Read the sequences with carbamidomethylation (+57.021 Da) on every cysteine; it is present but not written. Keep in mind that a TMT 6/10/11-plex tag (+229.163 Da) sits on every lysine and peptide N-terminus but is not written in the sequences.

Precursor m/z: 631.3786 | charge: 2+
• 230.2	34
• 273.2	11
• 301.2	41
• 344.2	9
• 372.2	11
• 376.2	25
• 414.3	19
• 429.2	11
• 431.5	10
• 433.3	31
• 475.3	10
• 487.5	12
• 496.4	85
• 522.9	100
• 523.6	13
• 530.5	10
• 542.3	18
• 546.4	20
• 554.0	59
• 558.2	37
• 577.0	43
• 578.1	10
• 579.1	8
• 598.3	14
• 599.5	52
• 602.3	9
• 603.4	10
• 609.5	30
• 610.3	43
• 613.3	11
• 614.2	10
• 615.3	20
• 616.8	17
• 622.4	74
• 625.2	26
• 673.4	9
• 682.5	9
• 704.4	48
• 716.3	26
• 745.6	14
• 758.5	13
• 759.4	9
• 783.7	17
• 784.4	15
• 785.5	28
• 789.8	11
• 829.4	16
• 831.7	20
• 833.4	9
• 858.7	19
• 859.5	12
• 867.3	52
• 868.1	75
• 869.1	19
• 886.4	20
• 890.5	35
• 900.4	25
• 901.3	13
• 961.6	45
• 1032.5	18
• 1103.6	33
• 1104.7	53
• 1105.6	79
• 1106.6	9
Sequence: AAGEGTLGK (99%)
Elemental formula: C49[13C]8H98N12[15N]2O17 | Calculated monoisotopic mass: 1260.7443 Da | Precursor error: -1.3 ppm | Intensity explained: 29% | Bond coverage: 8 of 8 | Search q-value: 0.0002 | Measured neutral mass: 1260.743 Da | Order not shown by the fragments: none
Marked peaks: 273.2: a1, 301.2: b1, 344.2: a2, 372.2: b2, 376.2: y1, 429.2: b3, 433.3: y2, 546.4: y3, 558.2: b4, 615.3: b5, 622.4: precursor-H2O++, 704.4: y5, 716.3: b6, 829.4: b7, 833.4: y6, 886.4: b8, 890.5: y7, 961.6: y8

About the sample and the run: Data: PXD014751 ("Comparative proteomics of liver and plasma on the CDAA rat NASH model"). organism=Rattus norvegicus. Experimental condition: strain: Han Wistar (RjHan:WI); time: 12 weeks on diet; diet: CDAA and CSAA animals mixed in one TMT plex. Digestion of the proteins employed trypsin. These are CID spectra acquired on Orbitrap Fusion Lumos. The fragment scans are low resolution (about ±0.5 m/z).